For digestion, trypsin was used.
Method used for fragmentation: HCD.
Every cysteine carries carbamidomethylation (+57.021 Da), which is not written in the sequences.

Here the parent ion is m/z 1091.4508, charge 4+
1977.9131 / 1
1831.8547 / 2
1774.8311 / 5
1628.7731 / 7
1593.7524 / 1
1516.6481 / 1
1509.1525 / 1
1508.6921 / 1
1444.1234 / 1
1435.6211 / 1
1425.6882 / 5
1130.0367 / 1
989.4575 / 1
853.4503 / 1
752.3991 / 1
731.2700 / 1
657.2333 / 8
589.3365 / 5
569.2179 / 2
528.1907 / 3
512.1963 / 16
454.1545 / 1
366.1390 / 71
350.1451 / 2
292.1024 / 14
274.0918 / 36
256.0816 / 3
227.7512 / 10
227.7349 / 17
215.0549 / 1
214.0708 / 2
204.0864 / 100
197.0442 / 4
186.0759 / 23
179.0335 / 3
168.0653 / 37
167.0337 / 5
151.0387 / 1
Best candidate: NESLETYPLTMK carrying about 2936 Da of N-glycan of unsettled composition, taking the precursor as the M+1 isotope peak (confidence 90%)
Ions assigned:
oxonium HexNAc-2H2O	168.0653
oxonium HexNAc-H2O	186.0759
oxonium HexNAc	204.0864
oxonium NeuAc-H2O	274.0918
oxonium NeuAc	292.1024
oxonium HexHexNAc	366.1390
oxonium HexHexNAcFuc	512.1963
oxonium Hex2HexNAc	528.1907
y5+	589.3365
oxonium HexHexNAcNeuAc	657.2333
y6+	752.3991
y7+	853.4503
Y2+Fuc++	989.4575
Y0+	1425.6882
Y1+	1628.7731
Y1+Fuc+	1774.8311
Y2+	1831.8547
Y2+Fuc+	1977.9131